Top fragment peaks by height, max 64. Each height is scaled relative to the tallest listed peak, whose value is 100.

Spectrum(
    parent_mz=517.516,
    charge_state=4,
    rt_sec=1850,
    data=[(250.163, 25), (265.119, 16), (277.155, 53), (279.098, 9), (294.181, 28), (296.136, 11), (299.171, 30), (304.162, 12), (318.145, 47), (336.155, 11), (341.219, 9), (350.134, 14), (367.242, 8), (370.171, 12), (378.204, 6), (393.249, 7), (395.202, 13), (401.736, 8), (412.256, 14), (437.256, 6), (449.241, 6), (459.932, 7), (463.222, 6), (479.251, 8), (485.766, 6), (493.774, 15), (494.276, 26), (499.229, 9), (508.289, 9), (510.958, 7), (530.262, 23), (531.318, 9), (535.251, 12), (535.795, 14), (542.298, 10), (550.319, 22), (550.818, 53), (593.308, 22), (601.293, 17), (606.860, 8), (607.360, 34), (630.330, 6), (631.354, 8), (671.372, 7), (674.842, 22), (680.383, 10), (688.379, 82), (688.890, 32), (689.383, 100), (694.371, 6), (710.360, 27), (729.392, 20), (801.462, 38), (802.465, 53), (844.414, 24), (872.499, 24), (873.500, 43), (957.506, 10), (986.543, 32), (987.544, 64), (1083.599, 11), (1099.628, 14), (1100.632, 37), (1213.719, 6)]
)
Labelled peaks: y2 304.162, y4 530.262, y5 601.293, y6 729.392, y7 844.414, y8 957.506, y8++ 479.251, y9++ 535.795, y10++ 593.308, y11++ 674.842, y12++ 710.360, b6 535.251, b5-H2O 370.171, b7-H2O 630.330
Peptide matches: {"TGGATFLAYDLIDKAPEER": 0.99}
Probable co-eluting peptide: ATYLLNALGTHVFK (3+, m/z 516.62): y2 294.181, b3 336.155, y3 393.249, b4 449.241, y5 631.354, y6 688.379, y7 801.462, y8 872.499, y9 986.543, y10 1099.628

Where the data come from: The sample originates from Myxococcus xanthus DK 1622. Sample conditions: strain: DK1622 background; material: cells. Peptides were produced with trypsin as the protease. Instrument used: Orbitrap Exploris 480. Fragmentation used: HCD.